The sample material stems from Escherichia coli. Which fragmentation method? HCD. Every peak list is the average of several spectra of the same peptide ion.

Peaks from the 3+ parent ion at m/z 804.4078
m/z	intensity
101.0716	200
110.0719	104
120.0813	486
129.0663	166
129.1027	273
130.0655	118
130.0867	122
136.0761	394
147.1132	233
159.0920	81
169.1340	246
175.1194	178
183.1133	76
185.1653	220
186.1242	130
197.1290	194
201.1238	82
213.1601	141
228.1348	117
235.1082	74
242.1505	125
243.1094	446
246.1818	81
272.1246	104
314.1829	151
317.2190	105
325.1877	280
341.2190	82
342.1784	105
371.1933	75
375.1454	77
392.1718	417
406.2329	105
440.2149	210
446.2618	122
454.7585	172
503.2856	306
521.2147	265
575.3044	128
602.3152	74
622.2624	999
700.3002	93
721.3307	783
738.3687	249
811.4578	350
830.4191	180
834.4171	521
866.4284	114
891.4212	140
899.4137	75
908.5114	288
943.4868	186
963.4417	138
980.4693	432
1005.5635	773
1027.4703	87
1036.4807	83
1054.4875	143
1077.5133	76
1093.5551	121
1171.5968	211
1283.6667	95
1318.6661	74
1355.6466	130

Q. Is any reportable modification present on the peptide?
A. No, none.

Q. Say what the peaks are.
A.
101.0716  a2+
120.0813  imm F
129.0663  b2+
129.1027  y1-H2O+
130.0867  y1-NH3+
136.0761  imm Y
147.1132  y1+
243.1094  b3+
246.1818  y2+
314.1829  a4+
317.2190  y3+
342.1784  b4+
446.2618  y4+
575.3044  y5+
738.3687  y6+
866.4284  y7+
943.4868  b10+
963.4417  y8-NH3+
980.4693  y8+
1093.5551  y9+
1171.5968  b12+
1318.6661  b13+
1355.6466  y11+

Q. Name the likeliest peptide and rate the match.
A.
1. GANVTSDKGIIDFLNQYEEAVK 99%

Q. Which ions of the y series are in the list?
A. y1, y2, y3, y4, y5, y6, y7, y8, y9 and y11.

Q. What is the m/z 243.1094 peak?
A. The ion at m/z 243.1094 is b3+, corresponding to the first 3 residues (GAN), charge 1+.

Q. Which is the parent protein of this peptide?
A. Periplasmic beta-glucosidase (bglX, P33363), residues 461 to 482.